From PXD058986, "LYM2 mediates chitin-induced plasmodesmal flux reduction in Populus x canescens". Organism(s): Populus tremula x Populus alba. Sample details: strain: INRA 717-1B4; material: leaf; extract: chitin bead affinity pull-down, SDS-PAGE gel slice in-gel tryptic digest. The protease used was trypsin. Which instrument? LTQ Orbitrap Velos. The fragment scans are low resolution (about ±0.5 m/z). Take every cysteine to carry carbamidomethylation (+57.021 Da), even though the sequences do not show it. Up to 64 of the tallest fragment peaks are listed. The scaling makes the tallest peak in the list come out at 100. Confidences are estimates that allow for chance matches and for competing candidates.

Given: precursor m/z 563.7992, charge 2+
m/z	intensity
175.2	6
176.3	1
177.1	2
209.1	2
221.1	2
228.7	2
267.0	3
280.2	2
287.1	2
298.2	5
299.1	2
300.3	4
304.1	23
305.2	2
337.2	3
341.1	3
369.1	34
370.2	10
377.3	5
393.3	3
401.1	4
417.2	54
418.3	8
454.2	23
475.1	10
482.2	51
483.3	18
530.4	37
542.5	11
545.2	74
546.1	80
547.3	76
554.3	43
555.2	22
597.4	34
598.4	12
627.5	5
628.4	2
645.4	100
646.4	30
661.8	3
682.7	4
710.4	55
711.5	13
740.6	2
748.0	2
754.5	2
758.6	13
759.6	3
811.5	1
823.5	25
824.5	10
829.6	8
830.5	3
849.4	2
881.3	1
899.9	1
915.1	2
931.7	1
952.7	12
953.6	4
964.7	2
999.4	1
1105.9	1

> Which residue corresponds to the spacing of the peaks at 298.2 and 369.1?
Delta = 70.9; match: alanine (A) (residue mass 71.0).

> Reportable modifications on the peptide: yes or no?
Yes, it has cyclisation to pyroglutamate on the N-terminus.

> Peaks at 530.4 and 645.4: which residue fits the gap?
Difference 115.0, in line with aspartate (D) (residue mass 115.0).

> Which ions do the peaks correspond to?
m/z 645.4: y5
m/z 710.4: b6
m/z 417.2: y3
m/z 482.2: b4
m/z 530.4: y4
m/z 369.1: b3
m/z 597.4: b5
m/z 646.4: y5 13C
m/z 823.5: b7
m/z 454.2: a4
m/z 304.1: y2
m/z 483.3: b4 13C
m/z 711.5: b6 13C
m/z 758.6: y6
m/z 598.4: b5 13C
m/z 952.7: b8
m/z 370.2: b3 13C
m/z 824.5: b7 13C
m/z 418.3: y3 13C
m/z 829.6: y7
m/z 175.2: y1
m/z 627.5: y5-18
m/z 298.2: b2
m/z 953.6: b8 13C
m/z 759.6: y6 13C
m/z 830.5: y7 13C
m/z 341.1: a3
m/z 740.6: y6-18
m/z 280.2: b2-18
m/z 811.5: y7-18

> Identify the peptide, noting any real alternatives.
1. (pyro)-QWALDILER: 99%

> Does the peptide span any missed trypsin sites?
No missed cleavages.

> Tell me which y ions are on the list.
y1, y2, y3, y4, y5, y6 and y7.

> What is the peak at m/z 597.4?
The ion at m/z 597.4 is b5, corresponding to the first 5 residues (QWALD), charge 1+.